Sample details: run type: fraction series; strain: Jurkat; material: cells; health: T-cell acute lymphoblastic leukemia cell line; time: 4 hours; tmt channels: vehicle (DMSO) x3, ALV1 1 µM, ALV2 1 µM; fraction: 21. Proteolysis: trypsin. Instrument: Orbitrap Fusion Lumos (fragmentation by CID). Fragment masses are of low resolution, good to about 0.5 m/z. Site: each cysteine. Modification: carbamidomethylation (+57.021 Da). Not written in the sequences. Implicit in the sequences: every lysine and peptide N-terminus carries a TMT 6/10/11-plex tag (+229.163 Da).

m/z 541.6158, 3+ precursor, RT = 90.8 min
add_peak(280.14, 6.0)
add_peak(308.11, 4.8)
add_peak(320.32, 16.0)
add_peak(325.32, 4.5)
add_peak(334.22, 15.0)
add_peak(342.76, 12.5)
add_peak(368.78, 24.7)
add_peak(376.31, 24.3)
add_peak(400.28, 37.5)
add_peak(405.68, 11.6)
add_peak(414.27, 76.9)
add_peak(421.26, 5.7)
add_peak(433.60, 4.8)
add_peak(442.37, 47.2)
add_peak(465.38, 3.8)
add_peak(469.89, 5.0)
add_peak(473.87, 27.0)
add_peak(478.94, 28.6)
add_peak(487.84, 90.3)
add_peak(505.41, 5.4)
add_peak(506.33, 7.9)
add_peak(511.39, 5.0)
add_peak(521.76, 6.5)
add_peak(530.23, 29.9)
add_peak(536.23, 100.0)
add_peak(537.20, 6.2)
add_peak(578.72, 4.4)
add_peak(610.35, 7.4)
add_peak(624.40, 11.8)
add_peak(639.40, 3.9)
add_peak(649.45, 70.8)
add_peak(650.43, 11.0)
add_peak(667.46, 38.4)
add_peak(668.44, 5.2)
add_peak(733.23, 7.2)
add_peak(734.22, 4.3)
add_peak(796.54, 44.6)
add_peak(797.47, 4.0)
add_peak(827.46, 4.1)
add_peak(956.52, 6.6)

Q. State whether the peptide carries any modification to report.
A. No, there is none to report.

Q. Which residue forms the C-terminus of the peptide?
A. Lysine, i.e. K.

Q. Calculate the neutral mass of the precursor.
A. Subtract 1.00728 from the m/z and multiply the result by 3: 1621.826 Da.

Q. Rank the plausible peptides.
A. WNHCFLCK
Assignment confidence: 0.99

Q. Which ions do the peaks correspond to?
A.
- b5++, 487.84
- b4++, 414.27
- y3+, 649.45
- y4+, 796.54
- b3+, 667.46
- b2+, 530.23
- y5++ or b5-H2O++, 478.94
- y1+, 376.31
- b3++, 334.22
- b7++, 624.40
- b4-NH3++ or b4-H2O++, 405.68
- y3+ 13C, 650.43
- b3+ 13C, 668.44
- b4+, 827.46
- y4+ 13C, 797.47
- a3+, 639.40

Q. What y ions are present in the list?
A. y1, y3 and y4.

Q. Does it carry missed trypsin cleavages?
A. None were missed.